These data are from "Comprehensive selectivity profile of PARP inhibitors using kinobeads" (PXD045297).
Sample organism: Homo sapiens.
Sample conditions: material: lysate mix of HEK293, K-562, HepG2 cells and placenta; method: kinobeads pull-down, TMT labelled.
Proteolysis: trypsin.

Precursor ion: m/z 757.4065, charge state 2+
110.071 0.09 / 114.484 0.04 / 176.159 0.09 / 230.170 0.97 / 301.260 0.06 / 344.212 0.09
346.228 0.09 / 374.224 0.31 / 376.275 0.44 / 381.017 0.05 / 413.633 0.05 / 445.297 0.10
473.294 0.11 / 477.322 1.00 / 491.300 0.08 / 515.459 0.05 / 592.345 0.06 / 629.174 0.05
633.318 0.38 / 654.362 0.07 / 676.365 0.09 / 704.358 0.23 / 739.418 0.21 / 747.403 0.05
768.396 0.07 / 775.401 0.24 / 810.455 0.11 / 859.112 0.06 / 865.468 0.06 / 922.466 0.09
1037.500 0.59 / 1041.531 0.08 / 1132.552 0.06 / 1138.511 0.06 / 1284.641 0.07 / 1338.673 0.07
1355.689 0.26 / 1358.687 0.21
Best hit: (+229.16)-GSVC(+57.02)AAFDTK(+229.16), probability 0.99
Modifications: a TMT 6/10/11-plex tag on the N-terminus, carbamidomethylation on C4 and a TMT 6/10/11-plex tag on K10; Formula: C60[13C]8H110N14[15N]2O20S; Calculated monoisotopic mass: 1512.8012 Da; Mass error: -1.8 ppm; Share of listed intensity explained: 76%; Observed mass: 1512.798 Da; Peptide ends: one end was not made by the enzyme; Residues whose order the peaks leave open: G1-S2
Fragment annotation:
110.071 0.09 (?) / 114.484 0.04 (?) / 176.159 0.09 (?) / 230.170 0.97 (whole tag) / 301.260 0.06 (?) / 344.212 0.09 (?)
346.228 0.09 (a2) / 374.224 0.31 (b2) / 376.275 0.44 (y1) / 381.017 0.05 (?) / 413.633 0.05 (?) / 445.297 0.10 (a3)
473.294 0.11 (b3) / 477.322 1.00 (y2) / 491.300 0.08 (?) / 515.459 0.05 (?) / 592.345 0.06 (y3) / 629.174 0.05 (?)
633.318 0.38 (b4) / 654.362 0.07 (?) / 676.365 0.09 (a5) / 704.358 0.23 (b5) / 739.418 0.21 (y4) / 747.403 0.05 (a6)
768.396 0.07 (?) / 775.401 0.24 (b6) / 810.455 0.11 (y5) / 859.112 0.06 (?) / 865.468 0.06 (?) / 922.466 0.09 (b7)
1037.500 0.59 (b8) / 1041.531 0.08 (y7) / 1132.552 0.06 (?) / 1138.511 0.06 (?) / 1284.641 0.07 (?) / 1338.673 0.07 (?)
1355.689 0.26 (?) / 1358.687 0.21 (?)